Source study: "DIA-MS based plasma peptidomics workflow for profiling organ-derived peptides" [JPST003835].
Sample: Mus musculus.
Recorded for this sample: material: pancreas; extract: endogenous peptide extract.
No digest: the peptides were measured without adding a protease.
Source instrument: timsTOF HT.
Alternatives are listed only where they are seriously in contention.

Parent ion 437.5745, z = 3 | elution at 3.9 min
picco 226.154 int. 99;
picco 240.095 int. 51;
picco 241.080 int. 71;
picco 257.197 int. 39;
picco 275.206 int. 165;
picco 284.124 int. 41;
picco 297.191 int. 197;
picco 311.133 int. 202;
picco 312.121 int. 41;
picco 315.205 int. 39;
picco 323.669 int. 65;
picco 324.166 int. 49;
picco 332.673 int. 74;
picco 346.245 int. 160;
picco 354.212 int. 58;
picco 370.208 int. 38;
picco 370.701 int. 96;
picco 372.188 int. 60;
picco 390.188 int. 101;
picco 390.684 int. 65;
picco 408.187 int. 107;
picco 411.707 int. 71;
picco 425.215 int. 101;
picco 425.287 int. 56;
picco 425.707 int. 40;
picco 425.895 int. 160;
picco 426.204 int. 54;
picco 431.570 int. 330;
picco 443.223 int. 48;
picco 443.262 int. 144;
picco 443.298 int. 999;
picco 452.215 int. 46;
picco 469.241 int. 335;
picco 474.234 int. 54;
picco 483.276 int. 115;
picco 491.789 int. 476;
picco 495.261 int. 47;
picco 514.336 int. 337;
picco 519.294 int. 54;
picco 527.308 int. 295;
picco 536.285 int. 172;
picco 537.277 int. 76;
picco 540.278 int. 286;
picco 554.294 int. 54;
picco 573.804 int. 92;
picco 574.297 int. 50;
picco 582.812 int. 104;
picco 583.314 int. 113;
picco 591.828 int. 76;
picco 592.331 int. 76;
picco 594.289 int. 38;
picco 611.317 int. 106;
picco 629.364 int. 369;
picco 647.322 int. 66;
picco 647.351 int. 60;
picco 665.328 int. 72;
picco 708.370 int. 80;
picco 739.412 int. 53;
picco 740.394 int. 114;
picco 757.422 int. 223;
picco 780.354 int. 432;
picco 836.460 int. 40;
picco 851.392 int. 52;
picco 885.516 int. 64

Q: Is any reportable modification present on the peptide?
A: No, there is none to report.

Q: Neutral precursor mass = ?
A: 1309.702 Da, where the mass equals 3 times (m/z − 1.00728).

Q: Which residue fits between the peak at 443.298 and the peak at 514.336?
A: The two peaks differ by 71.038; this matches alanine (A), residue mass 71.037.

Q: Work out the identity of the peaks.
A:
  275.206 y2 +KK
  346.245 y3 +A
  443.298 y4 +P
  514.336 y5 +A
  629.364 y6 +D
  757.422 y7 +Q
  885.516 y8 +K
  443.262 y8++
  491.789 y9++ +P
  527.308 y10++ +A
  591.828 y11++ +E
  554.294 b5
  257.197 y2-H2O
  425.287 y4-H2O
  739.412 y7-H2O
  740.394 y7-NH3
  370.208 y7-H2O++
  370.701 y7-NH3++
  483.276 y9-NH3++
  583.314 y11-NH3++
  240.095 b2-H2O
  241.080 b2-NH3
  311.133 b3-H2O
  312.121 b3-NH3
  408.187 b4-H2O
  536.285 b5-H2O
  665.328 b6-NH3
  332.673 b6-H2O++
  780.354 b7-NH3
  390.188 b7-H2O++
  390.684 b7-NH3++
  851.392 b8-NH3
  425.707 b8-H2O++
  474.234 b9-H2O++
  573.804 b11-H2O++
  574.297 b11-NH3++
  431.570 precursor-H2O+++
  226.154 int(PK)
  284.124 int(DAP)
  297.191 int(APK)
  354.212 int(PKQ)
  372.188 int(KQD)
  443.223 int(KQDA)
  469.241 int(PKQD)
  540.278 int(PKQDA)
  592.331 y11++ isotope

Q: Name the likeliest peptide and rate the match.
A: QEAPKQDAPAKK
Conf.: high
Close rivals: nothing close

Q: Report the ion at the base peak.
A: The peak at m/z 443.298 is y4: the last 4 residues (PAKK), charge 1+.